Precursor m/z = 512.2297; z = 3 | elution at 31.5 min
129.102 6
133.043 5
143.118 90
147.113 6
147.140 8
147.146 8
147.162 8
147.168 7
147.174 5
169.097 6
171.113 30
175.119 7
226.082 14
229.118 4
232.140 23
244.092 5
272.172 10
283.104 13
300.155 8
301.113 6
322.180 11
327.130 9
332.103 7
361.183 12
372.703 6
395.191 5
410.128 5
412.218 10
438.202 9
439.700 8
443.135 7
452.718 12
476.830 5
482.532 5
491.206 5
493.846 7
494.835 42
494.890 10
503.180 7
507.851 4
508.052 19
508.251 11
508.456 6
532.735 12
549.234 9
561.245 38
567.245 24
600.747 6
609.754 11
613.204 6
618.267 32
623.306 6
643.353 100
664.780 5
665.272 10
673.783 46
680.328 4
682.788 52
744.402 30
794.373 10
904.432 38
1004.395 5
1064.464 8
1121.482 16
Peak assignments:
mz,ion
133.043,Imm-C(cam)
143.118,a2
171.113,b2
175.119,y1
226.082,int EN-H2O
229.118,int VE
232.140,y2
244.092,int EN
283.104,int ENG-H2O
300.155,b3
301.113,int ENG
322.180,y5^2
332.103,int NGC[Carbamidomethyl]
361.183,y3
372.703,y6^2
412.218,int PK[Carbamidomethyl]E
452.718,y7^2
532.735,y8^2
561.245,y9^2
609.754,y10-NH3^2
618.267,y10^2
643.353,y5
673.783,y11-H2O^2
682.788,y11^2
744.402,y6
904.432,y7
1064.464,y8
1121.482,y9
Candidate: AVENGC[Carbamidomethyl]C[Carbamidomethyl]TPK[Carbamidomethyl]EGR - 0.75
Neutral mass: 1533.667 Da

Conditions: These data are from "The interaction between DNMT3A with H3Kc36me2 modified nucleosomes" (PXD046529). Organism(s): Homo sapiens. For digestion, trypsin was used. Spectra from Orbitrap Fusion Lumos.